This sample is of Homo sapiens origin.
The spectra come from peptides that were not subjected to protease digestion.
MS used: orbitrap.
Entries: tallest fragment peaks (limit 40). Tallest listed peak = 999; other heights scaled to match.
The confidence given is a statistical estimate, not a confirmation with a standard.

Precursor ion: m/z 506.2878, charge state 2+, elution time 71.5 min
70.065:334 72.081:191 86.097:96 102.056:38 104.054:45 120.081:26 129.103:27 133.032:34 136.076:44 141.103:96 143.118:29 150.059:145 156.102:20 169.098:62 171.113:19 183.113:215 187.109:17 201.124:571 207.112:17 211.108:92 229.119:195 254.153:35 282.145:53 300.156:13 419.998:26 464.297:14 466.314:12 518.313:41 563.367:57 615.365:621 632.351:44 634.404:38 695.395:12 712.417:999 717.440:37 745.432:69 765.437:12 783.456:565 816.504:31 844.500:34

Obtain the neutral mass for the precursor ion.
The expression (m/z − 1.00728) × 2 evaluates to 1010.561 Da.

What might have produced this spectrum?
EVAPPRLVM, 99%

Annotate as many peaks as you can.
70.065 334 immonium P
72.081 191 immonium V
86.097 96 immonium L/I
102.056 38 a1
104.054 45 immonium M
120.081 26 ?
129.103 27 ?
133.032 34 ?
136.076 44 ?
141.103 96 int(AP-CO)
143.118 29 int(VA-CO)
150.059 145 y1
156.102 20 ?
169.098 62 int(AP)
171.113 19 int(VA)
183.113 215 ?
187.109 17 ?
201.124 571 a2
207.112 17 ?
211.108 92 b2-H2O
229.119 195 b2
254.153 35 ?
282.145 53 b3-H2O
300.156 13 b3
419.998 26 ?
464.297 14 int(PPRL)
466.314 12 int(PRLV)
518.313 41 y4
563.367 57 int(PPRLV)
615.365 621 y5
632.351 44 b6-H2O
634.404 38 ?
695.395 12 y6-NH3
712.417 999 y6
717.440 37 ?
745.432 69 b7-H2O
765.437 12 ?
783.456 565 y7
816.504 31 ?
844.500 34 b8-H2O

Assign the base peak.
At m/z 712.417: y6, corresponding to the last 6 residues (PPRLVM), charge 1+.

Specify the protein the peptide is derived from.
Non-receptor tyrosine-protein kinase TYK2 (TYK2, P29597), residues 437 to 445.

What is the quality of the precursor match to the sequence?
The deviation from the calculated m/z of 506.2864 is +2.7 ppm.